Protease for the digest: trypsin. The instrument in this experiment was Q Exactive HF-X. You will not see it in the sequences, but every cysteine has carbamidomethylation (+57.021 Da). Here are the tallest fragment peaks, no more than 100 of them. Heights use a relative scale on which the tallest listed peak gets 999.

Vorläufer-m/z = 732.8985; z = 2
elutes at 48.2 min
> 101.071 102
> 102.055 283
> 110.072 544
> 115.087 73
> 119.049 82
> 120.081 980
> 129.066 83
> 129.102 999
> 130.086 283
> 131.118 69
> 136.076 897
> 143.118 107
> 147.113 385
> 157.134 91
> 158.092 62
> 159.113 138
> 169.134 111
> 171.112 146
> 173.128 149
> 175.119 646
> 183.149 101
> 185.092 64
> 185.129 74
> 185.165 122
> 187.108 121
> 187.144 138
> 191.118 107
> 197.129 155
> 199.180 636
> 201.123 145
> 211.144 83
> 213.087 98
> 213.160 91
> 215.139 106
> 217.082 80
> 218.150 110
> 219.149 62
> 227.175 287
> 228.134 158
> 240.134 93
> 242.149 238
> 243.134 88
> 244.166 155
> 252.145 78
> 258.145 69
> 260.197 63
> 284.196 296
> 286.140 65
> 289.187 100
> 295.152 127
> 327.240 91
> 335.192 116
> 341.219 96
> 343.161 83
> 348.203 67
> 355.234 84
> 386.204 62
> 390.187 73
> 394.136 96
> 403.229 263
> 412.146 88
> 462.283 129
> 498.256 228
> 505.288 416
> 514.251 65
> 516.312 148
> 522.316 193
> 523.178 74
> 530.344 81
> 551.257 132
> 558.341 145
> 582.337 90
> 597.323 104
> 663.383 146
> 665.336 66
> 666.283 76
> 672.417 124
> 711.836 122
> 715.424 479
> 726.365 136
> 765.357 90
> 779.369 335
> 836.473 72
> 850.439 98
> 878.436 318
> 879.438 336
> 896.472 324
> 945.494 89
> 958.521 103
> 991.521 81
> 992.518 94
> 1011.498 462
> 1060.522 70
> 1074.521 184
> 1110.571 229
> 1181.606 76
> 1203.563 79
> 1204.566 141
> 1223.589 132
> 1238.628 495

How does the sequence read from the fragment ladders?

Neutral mass 1463.782 Da (precursor m/z 732.8985, 2+).

y series, C-terminal end first, starting from the mass of water plus a proton (19.018):
y1 147.113: +128.095 = K
y3 335.192: +188.079 = a gap that could be G + M, or S + T
y4 498.256: +163.064 = Y
y5 597.323: +99.067 = V
y6 726.365: +129.042 = E
y8 896.472: +170.107 = a gap that could be A + V, or G + L/I
y9 1011.498: +115.026 = D
y10 1110.571: +99.073 = V
y11 1181.606: +71.035 = A
y12 1238.628: +57.022 = G
From the last y ion to the whole peptide (MH+): 226.16 = tentatively L/I + L/I

b-ion series, N-terminus onward, starting at 1.007 (a proton):
b2 227.175: +226.168 = tentatively L/I + L/I
b3 284.196: +57.021 = G
b4 355.234: +71.038 = A

These steps get as far as {226.168}GAVD{170.107}EVY{188.079}K, leaving the gaps open.

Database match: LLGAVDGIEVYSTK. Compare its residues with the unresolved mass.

226.168: LL, 226.168 by calculation
170.107: GI, 170.106 by calculation
188.079: ST, 188.080 by calculation
The peptide's calculated mass is 1463.787 Da.

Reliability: 99%
Assignments:
102.055 → immonium E
129.102 → y1-H2O
130.086 → y1-NH3
136.076 → immonium Y
147.113 → y1
199.180 → a2
227.175 → b2
228.134 → internal-GAV
242.149 → internal-LGA
284.196 → b3
286.140 → internal-AVD
327.240 → a4
335.192 → y3
341.219 → internal-LGAV
343.161 → internal-GAVD
355.234 → b4
498.256 → y4
597.323 → y5
726.365 → y6
879.438 → y8-NH3
896.472 → y8
1011.498 → y9
1110.571 → y10
1181.606 → y11
1238.628 → y12